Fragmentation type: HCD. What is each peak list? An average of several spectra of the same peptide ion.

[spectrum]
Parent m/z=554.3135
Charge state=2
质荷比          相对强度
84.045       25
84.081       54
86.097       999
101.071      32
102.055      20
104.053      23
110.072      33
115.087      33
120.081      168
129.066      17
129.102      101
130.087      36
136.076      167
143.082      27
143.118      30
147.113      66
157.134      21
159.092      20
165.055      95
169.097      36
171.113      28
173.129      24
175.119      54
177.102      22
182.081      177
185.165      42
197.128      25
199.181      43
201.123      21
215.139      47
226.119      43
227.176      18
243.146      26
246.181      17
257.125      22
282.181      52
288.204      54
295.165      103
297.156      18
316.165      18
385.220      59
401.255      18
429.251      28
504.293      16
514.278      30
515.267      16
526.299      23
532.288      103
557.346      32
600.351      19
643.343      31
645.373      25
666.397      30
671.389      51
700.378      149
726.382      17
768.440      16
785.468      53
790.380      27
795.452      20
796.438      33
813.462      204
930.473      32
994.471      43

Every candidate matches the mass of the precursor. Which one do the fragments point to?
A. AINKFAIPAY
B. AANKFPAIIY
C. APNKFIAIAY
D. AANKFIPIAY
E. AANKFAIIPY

Which one? B, AANKFPAIIY.

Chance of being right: 0.99
Interpreted peaks:
m/z 84.081: immonium K-NH3
m/z 86.097: immonium L/I
m/z 115.087: a2
m/z 120.081: immonium F
m/z 136.076: immonium Y
m/z 143.082: b2
m/z 169.097: int. PA
m/z 182.081: y1
m/z 199.181: int. II-CO
m/z 227.176: int. II
m/z 243.146: int. NK
m/z 257.125: b3
m/z 282.181: int. PAI
m/z 295.165: y2
m/z 316.165: int. FPA
m/z 385.220: b4
m/z 429.251: int. FPAI
m/z 504.293: a5
m/z 514.278: b5-H2O
m/z 515.267: b5-NH3
m/z 532.288: b5
m/z 700.378: b7
m/z 785.468: a8
m/z 795.452: b8-H2O
m/z 796.438: b8-NH3
m/z 813.462: b8